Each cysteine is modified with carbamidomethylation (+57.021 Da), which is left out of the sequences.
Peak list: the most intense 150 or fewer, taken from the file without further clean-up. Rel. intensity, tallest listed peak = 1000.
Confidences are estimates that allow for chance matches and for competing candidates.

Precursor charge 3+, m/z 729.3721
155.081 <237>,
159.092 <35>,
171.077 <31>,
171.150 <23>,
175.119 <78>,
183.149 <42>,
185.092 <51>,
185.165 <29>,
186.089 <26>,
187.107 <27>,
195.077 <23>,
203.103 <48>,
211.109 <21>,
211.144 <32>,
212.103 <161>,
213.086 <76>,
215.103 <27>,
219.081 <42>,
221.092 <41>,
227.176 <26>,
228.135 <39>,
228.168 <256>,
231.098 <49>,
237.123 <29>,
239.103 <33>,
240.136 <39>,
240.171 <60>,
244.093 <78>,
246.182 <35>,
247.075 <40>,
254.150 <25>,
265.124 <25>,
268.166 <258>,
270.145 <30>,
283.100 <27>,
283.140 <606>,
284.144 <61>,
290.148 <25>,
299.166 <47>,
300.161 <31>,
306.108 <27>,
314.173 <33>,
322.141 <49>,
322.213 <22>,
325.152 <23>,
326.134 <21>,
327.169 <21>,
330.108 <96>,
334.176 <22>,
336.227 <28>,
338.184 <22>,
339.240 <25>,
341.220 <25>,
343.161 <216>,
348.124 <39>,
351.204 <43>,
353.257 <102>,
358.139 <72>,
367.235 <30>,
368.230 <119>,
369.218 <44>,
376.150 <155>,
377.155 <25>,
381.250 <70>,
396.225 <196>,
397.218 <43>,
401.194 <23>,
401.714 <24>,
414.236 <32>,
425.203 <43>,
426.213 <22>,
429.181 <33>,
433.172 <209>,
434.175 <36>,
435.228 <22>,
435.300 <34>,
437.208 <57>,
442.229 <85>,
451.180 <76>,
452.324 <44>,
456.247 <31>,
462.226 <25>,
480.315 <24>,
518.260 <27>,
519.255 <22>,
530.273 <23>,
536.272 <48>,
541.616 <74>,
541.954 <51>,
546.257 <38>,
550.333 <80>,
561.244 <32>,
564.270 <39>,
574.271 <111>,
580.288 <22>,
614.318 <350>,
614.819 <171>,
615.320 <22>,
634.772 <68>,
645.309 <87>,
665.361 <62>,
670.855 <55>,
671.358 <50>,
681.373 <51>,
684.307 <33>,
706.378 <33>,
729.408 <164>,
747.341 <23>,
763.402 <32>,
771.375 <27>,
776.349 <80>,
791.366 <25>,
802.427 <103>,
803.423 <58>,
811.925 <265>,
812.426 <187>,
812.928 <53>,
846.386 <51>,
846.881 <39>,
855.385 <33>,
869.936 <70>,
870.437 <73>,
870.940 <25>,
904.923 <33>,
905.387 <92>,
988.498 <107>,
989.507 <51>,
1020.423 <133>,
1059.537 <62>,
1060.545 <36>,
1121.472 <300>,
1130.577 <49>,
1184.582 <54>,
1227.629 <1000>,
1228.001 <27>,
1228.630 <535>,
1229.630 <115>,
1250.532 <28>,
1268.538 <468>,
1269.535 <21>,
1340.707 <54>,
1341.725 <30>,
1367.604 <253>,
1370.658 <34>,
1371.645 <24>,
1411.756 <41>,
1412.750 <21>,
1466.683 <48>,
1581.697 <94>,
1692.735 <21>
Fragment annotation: 175.12 (y1 +R), 338.18 (y2 +Y), 550.33 (y4 +LV), 665.36 (y5 +D), 802.43 (y6 +H), 401.71 (y6++), 988.50 (y7 +W), 1059.54 (y8 +A), 530.27 (y8++), 1130.58 (y9 +A), 1227.63 (y10 +P), 614.32 (y10++), 1340.71 (y11 +L), 670.86 (y11++), 1411.76 (y12 +A), 706.38 (y12++), 763.40 (y13++ +N), 811.93 (y14++ +P), 231.10 (b2 +ET), 451.18 (b4 +YG), 564.27 (b5 +L), 846.39 (b8 +PNA), 213.09 (b2-H2O), 376.15 (b3-H2O), 433.17 (b4-H2O), 546.26 (b5-H2O), 203.10 (a2), 536.27 (a5), 240.14 (internal PAA), 283.14 (internal PNA), 322.14 (internal TYG), 334.18 (internal YGL), 396.23 (internal LPNA), 426.21 (internal PAAW), 159.09 (immonium W), 284.14 (internal PNA isotope), 377.16 (b3-H2O isotope), 434.18 (b4-H2O isotope), 614.82 (y10++ isotope), 615.32 (y10++ 2nd isotope), 671.36 (y11++ isotope), 803.42 (y6 isotope), 812.43 (y14++ isotope), 812.93 (y14++ 2nd isotope), 989.51 (y7 isotope), 1060.55 (y8 isotope), 1228.63 (y10 isotope), 1229.63 (y10 2nd isotope), 1412.75 (y12 isotope)
Top hit: ETYGLPNALPAAWHDLVYR
Reliability: 99%
Modified residues: none; Monoisotopic mass: 2185.0956 Da; Share of listed intensity explained: 47%; Bonds covered: 15 of 18; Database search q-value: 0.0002; Protein: Sphingomyelin phosphodiesterase (SMPD1, F6PH25); Organism: Equus caballus; Observed mass: 2185.094 Da
Looks chimeric with: GPLLVQDVVFTDEMAHFDR, charge 3, m/z 730.36; its peaks: 155.08 (b2), 268.17 (b3), 290.15 (y2), 381.25 (b4), 480.32 (b5), 574.27 (y4), 645.31 (y5), 776.35 (y6), 905.39 (y7), 1020.42 (y8), 1121.47 (y9), 1268.54 (y10), 1367.60 (y11), 1581.70 (y13)

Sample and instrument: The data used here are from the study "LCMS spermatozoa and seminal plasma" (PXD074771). The sample was obtained from Equus caballus. Ejaculates separated into seminal plasma and sperm pellet; proteins digested and analysed by Vanquish nanoLC with Orbitrap Exploris 240 in DDA mode; Sequest HT search against horse UniProt proteome, 1% FDR. Proteins were digested with trypsin. Precursor fragmentation: HCD.